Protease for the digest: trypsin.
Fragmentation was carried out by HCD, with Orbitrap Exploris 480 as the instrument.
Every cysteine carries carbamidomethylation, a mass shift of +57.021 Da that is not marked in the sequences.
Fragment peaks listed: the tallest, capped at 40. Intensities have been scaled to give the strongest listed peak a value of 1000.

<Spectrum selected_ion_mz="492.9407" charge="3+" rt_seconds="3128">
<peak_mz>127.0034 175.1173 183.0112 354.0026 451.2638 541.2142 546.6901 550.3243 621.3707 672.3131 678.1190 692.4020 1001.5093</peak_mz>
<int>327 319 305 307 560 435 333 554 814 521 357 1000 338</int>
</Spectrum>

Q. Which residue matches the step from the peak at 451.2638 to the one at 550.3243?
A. The separation is 99.0605, consistent with valine (V) at residue mass 99.0684.

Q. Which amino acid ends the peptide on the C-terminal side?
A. Arginine (R).

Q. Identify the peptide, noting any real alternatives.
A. LDQDSLIAAVLYR (0.99)

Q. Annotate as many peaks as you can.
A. 692.4020: y6; 621.3707: y5; 451.2638: y3; 550.3243: y4; 672.3131: b6; 541.2142: b5-18; 175.1173: y1